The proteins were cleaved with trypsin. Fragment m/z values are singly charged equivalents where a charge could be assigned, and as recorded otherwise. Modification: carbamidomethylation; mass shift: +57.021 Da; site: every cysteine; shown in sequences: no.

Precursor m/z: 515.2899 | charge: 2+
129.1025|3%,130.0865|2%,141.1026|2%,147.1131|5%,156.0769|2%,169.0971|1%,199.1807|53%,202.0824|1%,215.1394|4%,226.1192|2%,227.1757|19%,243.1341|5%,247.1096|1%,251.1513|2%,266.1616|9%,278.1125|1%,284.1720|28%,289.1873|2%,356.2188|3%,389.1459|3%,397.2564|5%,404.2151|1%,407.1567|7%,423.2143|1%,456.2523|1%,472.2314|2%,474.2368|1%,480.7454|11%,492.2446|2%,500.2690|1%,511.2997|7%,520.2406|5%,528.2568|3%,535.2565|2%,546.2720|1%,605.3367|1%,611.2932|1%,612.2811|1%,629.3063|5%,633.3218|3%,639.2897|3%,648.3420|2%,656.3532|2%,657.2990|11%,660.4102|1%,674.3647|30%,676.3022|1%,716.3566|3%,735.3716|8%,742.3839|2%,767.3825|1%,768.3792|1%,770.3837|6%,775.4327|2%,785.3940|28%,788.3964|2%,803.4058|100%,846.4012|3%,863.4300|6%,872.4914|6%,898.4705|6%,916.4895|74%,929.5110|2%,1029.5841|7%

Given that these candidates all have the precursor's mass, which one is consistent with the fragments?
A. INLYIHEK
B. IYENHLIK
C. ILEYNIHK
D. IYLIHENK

Candidate C.

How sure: 0.99
Fragment assignments:
- y1-H2O, 129.1025
- y1-NH3, 130.0865
- y1, 147.1131
- a2, 199.1807
- int LE-CO, 215.1394
- b2, 227.1757
- int LE, 243.1341
- int IH, 251.1513
- y2-H2O, 266.1616
- int YN, 278.1125
- y2, 284.1720
- b3, 356.2188
- int EYN-H2O, 389.1459
- y3, 397.2564
- int EYN, 407.1567
- y4, 511.2997
- int LEYN, 520.2406
- int YNIH, 528.2568
- b5, 633.3218
- y5, 674.3647
- y6-H2O, 785.3940
- y6, 803.4058
- y7, 916.4895